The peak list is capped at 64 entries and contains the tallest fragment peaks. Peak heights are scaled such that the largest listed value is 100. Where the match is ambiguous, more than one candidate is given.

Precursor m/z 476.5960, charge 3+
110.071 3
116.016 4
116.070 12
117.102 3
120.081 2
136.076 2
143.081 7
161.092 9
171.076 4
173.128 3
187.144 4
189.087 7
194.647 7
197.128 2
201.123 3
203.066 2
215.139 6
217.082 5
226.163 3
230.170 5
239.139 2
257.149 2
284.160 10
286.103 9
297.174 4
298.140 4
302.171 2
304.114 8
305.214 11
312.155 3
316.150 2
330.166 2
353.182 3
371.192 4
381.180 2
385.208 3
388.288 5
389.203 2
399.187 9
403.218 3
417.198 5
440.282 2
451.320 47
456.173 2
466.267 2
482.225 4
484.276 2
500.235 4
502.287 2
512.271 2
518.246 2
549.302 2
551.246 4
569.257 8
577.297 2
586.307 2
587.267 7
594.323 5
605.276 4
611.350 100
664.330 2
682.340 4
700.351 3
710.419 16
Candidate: STLTDSLVC[Carbamidomethyl]K[TMTpro]
Chance of being right: 0.99
Precursor mass error: -0.0 ppm
Matched intensity: 72%
Bond coverage: 8 of 9
Protein: Elongation factor 2 (Eef2, P05197)
Precursor neutral mass: 1426.766 Da
Residues whose order the peaks leave open: S1-T2
Identified fragments:
a(2)+ 161.092
b(2)-H2O+ 171.076
internal SL-CO 173.128
internal TL-CO 187.144
b(2)+ 189.087
internal TL-H2O 197.128
internal SL 201.123
internal DS 203.066
internal TL 215.139
internal TD 217.082
y(1)++ 226.163
b(3)-H2O+ 284.160
internal TDS-H2O 286.103
internal DSL-H2O 298.140
b(3)+ 302.171
internal TDS 304.114
cleaved tag 305.214
internal LTD-H2O 312.155
internal DSL 316.150
internal LTD 330.166
b(4)-H2O+ 385.208
b(4)+ 403.218
internal LTDS 417.198
y(1)+ 451.320
b(5)-H2O+ 500.235
b(5)+ 518.246
b(6)-H2O+ 587.267
y(2)-NH3+ 594.323
b(6)+ 605.276
y(2)+ 611.350
b(7)-H2O+ 700.351
y(3)+ 710.419

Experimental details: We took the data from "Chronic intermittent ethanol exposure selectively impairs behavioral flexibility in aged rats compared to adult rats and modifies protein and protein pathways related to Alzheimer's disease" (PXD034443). Sample organism: Rattus norvegicus. Experimental condition: material: hippocampus; time: young adult (8 weeks old at start); tmt mix: ethanol gavage and water gavage rats; fraction: 21. The protein sample was treated with trypsin for digestion. Acquisition was done on Q Exactive HF.